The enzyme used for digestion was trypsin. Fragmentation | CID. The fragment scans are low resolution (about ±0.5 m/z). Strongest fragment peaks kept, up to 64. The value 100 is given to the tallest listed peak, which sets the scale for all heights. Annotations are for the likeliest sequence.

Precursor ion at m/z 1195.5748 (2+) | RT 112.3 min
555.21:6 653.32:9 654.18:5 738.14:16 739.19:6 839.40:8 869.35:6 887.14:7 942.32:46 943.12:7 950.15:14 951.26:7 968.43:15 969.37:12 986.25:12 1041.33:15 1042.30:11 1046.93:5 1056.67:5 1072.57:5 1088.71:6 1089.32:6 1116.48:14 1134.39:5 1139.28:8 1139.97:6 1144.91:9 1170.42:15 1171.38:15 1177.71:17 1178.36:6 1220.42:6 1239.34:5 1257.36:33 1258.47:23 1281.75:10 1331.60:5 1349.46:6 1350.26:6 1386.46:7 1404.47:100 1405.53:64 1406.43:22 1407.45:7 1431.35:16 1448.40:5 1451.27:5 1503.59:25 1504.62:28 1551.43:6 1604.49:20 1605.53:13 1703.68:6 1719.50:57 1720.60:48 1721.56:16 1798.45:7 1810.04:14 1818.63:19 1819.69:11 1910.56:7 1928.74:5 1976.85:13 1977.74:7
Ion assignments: 738.14: y6 | 839.40: y7 | 942.32: y8 | 1041.33: y9 | 1170.42: y10 | 1257.36: y11 | 1404.47: y12 | 1503.59: y13 | 1604.49: y14 | 1719.50: y15 | 1818.63: y16 | 1976.85: y18 | 887.14: b9 | 986.25: b10 | 1220.42: b12 | 1349.46: b13 | 1448.40: b14 | 1551.43: b15 | 1928.74: b18 | 1239.34: y11-H2O | 1386.46: y12-H2O | 555.21: b6-NH3 | 653.32: b7-H2O | 869.35: b9-H2O | 968.43: b10-H2O | 1116.48: b11-NH3 | 1331.60: b13-H2O | 1431.35: b14-NH3 | 1798.45: b17-NH3 | 1910.56: b18-H2O | 739.19: y6 M+1 | 1042.30: y9 M+1 | 1258.47: y11 M+1 | 1405.53: y12 M+1 | 1504.62: y13 M+1 | 1605.53: y14 M+1 | 1720.60: y15 M+1 | 1819.69: y16 M+1 | 1977.74: y18 M+1
Matches:
* VNAEGTVDTVFSEVCTYLDSLK 99%
Molecular formula: C104H164N24O38S | Monoisotopic mass: 2389.1359 Da | Precursor error: -0.4 ppm | Share of listed intensity explained: 76% | Backbone bonds with an ion: 13 of 21 | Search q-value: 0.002